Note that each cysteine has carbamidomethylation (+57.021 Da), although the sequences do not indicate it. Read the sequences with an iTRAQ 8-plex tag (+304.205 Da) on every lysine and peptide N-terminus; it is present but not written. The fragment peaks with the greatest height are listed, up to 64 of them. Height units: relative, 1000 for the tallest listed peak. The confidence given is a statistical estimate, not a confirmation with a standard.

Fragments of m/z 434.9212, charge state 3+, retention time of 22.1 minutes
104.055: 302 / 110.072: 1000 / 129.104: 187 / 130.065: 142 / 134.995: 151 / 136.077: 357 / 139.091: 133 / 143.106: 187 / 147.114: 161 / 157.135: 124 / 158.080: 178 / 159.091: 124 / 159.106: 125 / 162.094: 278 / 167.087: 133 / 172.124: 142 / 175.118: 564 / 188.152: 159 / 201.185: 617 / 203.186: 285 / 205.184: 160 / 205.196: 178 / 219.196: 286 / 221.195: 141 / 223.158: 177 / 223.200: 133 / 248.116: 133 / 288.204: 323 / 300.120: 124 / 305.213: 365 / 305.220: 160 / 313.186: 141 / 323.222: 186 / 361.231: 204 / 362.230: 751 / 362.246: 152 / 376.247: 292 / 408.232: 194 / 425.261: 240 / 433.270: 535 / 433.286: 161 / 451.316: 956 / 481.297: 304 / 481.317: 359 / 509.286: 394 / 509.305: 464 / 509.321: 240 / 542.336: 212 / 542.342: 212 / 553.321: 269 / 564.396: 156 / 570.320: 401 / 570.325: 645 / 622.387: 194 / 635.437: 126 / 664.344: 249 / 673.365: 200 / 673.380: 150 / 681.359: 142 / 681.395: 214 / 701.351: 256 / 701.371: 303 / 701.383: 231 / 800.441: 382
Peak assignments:
110.072: imm(H)
175.118: y1
288.204: y2
305.213: cleaved tag
362.230: b1
408.232: y3-NH3
425.261: y3
509.305: b2
553.321: y4
622.387: b3
664.344: y5-NH3
Sequence: GFLQQHIR - secure
Molecular formula: C52[13C]7H95N18[15N]O14
Monoisotopic mass: 1301.7511 Da
Mass error: -7.2 ppm
Explained intensity: 26%
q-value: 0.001
Protein's organism: Felis catus
Neutral mass: 1301.742 Da
Stretches of unproven order: none

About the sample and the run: This one is from Felis catus. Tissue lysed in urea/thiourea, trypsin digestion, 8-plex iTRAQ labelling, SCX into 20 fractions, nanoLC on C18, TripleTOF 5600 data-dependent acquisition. Experimental condition: time: 7 days post-infection. Proteins were digested with trypsin. Data were collected on TripleTOF 5600.